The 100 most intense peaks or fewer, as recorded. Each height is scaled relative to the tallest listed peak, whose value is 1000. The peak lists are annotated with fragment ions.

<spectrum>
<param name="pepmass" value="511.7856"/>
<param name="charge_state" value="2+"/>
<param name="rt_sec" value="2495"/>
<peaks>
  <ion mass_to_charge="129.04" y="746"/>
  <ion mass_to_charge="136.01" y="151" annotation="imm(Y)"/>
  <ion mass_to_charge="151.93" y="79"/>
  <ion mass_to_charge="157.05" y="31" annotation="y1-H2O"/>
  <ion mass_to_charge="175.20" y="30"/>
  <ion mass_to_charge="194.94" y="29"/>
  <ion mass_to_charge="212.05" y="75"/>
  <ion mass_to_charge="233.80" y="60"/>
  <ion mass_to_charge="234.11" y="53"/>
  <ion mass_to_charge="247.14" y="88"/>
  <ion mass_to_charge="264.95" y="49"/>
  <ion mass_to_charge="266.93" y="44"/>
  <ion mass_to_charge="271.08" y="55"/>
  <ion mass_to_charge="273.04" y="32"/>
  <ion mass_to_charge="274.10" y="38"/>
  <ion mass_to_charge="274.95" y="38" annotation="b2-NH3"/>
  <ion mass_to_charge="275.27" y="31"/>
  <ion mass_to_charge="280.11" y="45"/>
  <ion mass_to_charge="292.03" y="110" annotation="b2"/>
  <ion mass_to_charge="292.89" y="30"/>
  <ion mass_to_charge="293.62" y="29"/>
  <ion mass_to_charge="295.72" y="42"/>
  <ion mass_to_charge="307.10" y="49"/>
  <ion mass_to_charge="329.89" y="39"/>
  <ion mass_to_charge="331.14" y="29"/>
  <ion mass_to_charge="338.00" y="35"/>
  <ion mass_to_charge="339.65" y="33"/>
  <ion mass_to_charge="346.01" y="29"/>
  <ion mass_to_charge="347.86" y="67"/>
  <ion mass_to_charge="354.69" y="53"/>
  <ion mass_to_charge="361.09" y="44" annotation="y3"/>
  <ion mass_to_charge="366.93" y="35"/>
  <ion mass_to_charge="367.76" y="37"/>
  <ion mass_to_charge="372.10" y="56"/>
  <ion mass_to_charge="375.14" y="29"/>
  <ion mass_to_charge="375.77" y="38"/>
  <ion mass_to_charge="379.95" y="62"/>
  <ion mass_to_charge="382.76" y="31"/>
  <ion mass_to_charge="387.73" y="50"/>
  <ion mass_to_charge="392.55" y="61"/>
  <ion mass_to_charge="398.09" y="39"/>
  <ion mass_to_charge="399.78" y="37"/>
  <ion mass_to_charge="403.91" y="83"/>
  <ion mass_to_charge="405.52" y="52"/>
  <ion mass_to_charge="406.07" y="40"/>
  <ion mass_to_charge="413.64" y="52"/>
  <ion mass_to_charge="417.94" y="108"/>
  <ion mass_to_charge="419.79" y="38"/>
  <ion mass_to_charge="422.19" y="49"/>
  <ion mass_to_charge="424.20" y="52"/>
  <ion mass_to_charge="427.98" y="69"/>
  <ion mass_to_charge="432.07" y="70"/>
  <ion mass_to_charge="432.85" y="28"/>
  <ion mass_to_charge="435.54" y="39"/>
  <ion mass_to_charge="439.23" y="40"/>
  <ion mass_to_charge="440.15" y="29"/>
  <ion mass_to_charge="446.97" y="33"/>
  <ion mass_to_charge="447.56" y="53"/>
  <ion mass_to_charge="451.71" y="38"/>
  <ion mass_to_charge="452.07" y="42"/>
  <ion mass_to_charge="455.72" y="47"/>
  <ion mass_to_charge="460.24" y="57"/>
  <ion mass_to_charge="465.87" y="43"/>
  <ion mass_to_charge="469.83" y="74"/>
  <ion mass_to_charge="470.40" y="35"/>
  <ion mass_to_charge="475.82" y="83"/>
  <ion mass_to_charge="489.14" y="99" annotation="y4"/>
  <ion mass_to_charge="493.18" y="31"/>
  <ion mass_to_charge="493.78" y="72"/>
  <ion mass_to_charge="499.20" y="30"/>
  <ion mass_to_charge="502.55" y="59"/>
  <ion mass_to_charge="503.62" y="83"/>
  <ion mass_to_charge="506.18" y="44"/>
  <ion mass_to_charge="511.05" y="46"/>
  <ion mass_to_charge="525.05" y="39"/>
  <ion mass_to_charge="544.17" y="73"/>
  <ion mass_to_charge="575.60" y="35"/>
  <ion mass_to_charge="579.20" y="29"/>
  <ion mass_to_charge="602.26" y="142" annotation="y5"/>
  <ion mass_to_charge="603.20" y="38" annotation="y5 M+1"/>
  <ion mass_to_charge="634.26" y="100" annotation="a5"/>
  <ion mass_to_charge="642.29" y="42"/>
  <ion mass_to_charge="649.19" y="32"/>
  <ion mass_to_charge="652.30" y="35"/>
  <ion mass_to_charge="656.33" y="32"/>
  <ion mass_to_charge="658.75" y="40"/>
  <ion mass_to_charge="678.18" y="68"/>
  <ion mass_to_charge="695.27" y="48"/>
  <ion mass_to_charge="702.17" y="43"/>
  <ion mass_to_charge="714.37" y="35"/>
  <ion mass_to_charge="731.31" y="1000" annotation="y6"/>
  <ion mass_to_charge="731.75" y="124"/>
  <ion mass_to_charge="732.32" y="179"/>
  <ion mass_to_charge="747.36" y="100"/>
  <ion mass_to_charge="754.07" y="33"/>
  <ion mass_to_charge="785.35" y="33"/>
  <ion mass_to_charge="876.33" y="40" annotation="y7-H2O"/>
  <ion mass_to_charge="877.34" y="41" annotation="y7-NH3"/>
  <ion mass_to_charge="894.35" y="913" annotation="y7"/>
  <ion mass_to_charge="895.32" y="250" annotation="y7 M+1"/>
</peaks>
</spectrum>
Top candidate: KYEIQSVR (99%)
Modifications: none
Theoretical neutral mass: 1021.5556 Da
Precursor neutral mass: 1021.557 Da
Order not shown by the fragments: S6-R8

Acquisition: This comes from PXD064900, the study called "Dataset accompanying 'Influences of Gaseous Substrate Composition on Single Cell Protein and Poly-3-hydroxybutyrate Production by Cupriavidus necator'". The specimen is from Cupriavidus necator H16. Recorded for this sample: strain: H16 (ATCC 17699); material: cell pellet; medium: defined minimal medium DSM 55 modified. Digested with trypsin. Which instrument? Orbitrap Fusion Lumos. MS2 resolution: low (0.5 m/z tolerance).